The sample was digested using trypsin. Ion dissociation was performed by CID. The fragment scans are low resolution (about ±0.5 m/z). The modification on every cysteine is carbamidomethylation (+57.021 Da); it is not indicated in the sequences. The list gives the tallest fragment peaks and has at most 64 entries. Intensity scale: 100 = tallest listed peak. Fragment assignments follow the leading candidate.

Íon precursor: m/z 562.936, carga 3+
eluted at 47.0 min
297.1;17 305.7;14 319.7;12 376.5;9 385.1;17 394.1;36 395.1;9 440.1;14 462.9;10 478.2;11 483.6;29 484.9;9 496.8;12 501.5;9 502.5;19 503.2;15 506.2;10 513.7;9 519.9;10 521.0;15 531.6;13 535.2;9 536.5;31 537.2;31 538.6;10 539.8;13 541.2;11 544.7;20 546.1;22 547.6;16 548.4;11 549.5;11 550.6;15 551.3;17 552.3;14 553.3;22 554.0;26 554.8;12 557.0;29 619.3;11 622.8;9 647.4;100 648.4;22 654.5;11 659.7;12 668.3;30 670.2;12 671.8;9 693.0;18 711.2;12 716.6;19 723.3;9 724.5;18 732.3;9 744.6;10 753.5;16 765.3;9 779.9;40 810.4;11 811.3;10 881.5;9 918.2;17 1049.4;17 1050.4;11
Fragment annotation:
- y6, 732.3
- y7, 918.2
- y8, 1049.4
- y10^2, 647.4
- y13^2, 779.9
- b4, 394.1
- b7^2, 385.1
- b8^2, 478.2
- b9^2, 535.2
- b11^2, 668.3
- b13^2, 753.5
- precursor-18^3, 557.0
- b4 13C, 395.1
- y8 13C, 1050.4
Ranking:
* KAGHPFMWNEHLGY - 0.99
Modified residues: none; Formula: C79H107N21O19S; Theoretical neutral mass: 1685.7773 Da; Intensity explained: 33%; Cleavages seen: 8 of 13; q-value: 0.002